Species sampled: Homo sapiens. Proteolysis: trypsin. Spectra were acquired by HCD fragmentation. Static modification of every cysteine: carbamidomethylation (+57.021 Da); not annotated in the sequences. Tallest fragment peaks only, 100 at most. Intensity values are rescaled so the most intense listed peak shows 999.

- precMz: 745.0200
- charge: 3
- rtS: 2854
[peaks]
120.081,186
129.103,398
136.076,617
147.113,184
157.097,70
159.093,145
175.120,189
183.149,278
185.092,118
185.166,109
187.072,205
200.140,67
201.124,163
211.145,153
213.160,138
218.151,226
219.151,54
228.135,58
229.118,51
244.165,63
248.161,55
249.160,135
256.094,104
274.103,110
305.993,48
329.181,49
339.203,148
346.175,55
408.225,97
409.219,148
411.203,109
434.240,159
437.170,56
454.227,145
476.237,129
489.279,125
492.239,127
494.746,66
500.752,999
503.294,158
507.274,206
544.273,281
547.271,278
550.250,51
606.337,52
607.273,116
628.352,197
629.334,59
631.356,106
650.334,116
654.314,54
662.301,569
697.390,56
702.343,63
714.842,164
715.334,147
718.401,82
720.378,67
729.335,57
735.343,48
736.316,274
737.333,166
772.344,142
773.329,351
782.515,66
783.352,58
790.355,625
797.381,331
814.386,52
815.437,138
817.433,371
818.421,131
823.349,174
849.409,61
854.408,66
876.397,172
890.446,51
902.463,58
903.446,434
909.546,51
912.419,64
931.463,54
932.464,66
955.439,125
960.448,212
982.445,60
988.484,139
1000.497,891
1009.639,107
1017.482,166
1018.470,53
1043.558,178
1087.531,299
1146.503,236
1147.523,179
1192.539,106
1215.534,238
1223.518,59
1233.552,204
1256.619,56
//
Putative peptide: (pyro)-QWLKEEYGESPLQDAEEAK
Probability correct: 0.99
Mods: cyclisation to pyroglutamate on the N-terminus
From protein: Dual specificity protein phosphatase 22 (DUSP22, Q9NRW4)
Precursor neutral mass: 2232.038 Da
Order not shown by the fragments: Q1-L3, K4-E5
Ion assignments:
- 129.103: y1-H2O
- 136.076: Y immonium
- 147.113: y1
- 157.097: int(SP-CO)
- 159.093: W immonium
- 183.149: int(PL-CO)
- 185.092: int(SP)
- 187.072: int(GE)
- 200.140: y2-H2O
- 201.124: y2-NH3
- 211.145: int(PL)
- 218.151: y2
- 256.094: int(GES-H2O)
- 274.103: int(GES)
- 329.181: y3-H2O
- 339.203: int(PLQ)
- 411.203: b3
- 437.170: int(YGES)
- 454.227: int(PLQD)
- 476.237: y4
- 492.239: y9-NH3²⁺
- 500.752: y9²⁺
- 544.273: y10²⁺
- 547.271: y5
- 550.250: int(KEEY)
- 650.334: b5-H2O
- 654.314: int(PLQDAE)
- 662.301: y6
- 772.344: y7-H2O
- 773.329: y7-NH3
- 783.352: y14²⁺
- 790.355: y7
- 797.381: b6
- 903.446: y8
- 960.448: b7
- 1000.497: y9
- 1017.482: b8
- 1087.531: y10
- 1146.503: b9
- 1215.534: b10-H2O
- 1233.552: b10